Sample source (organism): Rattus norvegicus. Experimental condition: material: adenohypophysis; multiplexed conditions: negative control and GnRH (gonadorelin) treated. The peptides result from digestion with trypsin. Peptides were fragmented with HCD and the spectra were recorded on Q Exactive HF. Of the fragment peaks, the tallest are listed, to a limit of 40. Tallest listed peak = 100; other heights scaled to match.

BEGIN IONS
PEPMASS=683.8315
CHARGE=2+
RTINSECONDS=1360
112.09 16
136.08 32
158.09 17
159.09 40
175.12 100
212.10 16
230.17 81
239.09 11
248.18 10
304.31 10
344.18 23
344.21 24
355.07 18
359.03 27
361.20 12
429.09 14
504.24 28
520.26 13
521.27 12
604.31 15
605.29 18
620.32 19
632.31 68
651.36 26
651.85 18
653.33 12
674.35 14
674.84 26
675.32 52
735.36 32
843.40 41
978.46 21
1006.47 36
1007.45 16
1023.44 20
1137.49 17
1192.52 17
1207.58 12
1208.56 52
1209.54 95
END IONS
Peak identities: 112.09 is imm(R-17), 136.08 is imm(Y), 158.09 is y1-17, 159.09 is imm(W), 175.12 is y1, 212.10 is internal-PN, 230.17 is cleaved tag, 344.18 is y2-17, 344.21 is b1, 361.20 is y2, 504.24 is b2, 604.31 is a3, 632.31 is b3, 674.84 is parent-18^2, 675.32 is parent-17^2, 735.36 is y5, 843.40 is b5, 978.46 is a6, 1006.47 is b6, 1023.44 is y7, 1192.52 is b7
Assignment: (tmt)-NC(cam)QPNYWR, 99%
Modifications: a TMT 6/10/11-plex tag on the N-terminus and carbamidomethylation on C2
Elemental formula: C57[13C]4H88N17[15N]O16S
Explained intensity: 63%
Bond coverage: 6 of 7
Precursor neutral mass: 1365.648 Da
Residues whose order the peaks leave open: P4-N5